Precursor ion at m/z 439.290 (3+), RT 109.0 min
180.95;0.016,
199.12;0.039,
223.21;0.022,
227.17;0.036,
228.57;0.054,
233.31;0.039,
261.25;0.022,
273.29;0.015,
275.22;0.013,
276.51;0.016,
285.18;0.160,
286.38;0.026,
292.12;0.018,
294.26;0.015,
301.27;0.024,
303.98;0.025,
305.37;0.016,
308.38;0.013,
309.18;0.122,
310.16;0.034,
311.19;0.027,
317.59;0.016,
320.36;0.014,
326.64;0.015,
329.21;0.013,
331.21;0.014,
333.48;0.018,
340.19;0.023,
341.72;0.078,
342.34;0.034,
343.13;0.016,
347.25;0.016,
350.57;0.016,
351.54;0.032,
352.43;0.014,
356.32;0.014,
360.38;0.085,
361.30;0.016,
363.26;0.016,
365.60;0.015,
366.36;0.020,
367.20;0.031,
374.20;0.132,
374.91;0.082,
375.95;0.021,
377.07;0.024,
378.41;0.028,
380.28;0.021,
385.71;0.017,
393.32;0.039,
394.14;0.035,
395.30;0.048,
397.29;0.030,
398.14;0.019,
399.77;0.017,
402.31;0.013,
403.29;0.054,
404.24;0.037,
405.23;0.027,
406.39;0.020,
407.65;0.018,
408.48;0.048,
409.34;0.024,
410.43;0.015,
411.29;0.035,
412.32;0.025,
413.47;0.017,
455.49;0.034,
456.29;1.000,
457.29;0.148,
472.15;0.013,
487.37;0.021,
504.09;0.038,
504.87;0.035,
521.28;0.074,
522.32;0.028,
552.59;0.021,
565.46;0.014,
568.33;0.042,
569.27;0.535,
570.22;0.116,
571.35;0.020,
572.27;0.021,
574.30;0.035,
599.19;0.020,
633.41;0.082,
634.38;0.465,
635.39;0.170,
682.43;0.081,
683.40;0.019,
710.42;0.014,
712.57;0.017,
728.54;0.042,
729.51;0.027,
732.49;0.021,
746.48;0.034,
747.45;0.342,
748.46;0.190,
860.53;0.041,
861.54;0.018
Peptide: K(+4)QIFILLFQR(+6)
Estimated probability: 99%
PTMs: a SILAC label on K1 and a heavy SILAC label on R10
Molecular formula: C58[13C]6H100[2H]4N16O13
Monoisotopic mass: 1314.8421 Da
Intensity explained: 64%
Protein match: Exportin-2 (CSE1L, P55060)
Protein positions: 768-777
Taxon: Homo sapiens
Observed mass: 1314.848 Da
Order not fixed by the main ion series: K1-F4
What each peak is:
309.18: y2
456.29: y3
569.27: y4
285.18: y4 2+
682.43: y5
341.72: y5 2+
521.28: b4
634.38: b5
747.45: b6
860.53: b7
568.33: b9 2+
374.20: b3 or b6 2+
457.29: y3 isotope
522.32: b4 isotope
570.22: y4 isotope
635.39: b5 isotope
683.40: y5 isotope
748.46: b6 isotope
861.54: b7 isotope

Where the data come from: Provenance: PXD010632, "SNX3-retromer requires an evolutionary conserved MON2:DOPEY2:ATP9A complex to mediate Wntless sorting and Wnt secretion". Biological source: Homo sapiens. Conditions of this sample: strain: RPE-1; material: cell lysate; extract: GFP nanotrap immunoprecipitation; silac channels: GFP (light), GFP-SNX3 (medium), GFP-SNX12 (heavy). Protein digestion was performed with trypsin. Note that the data were acquired on LTQ Orbitrap Velos with CID fragmentation. Fragment masses are of low resolution, good to about 0.5 m/z.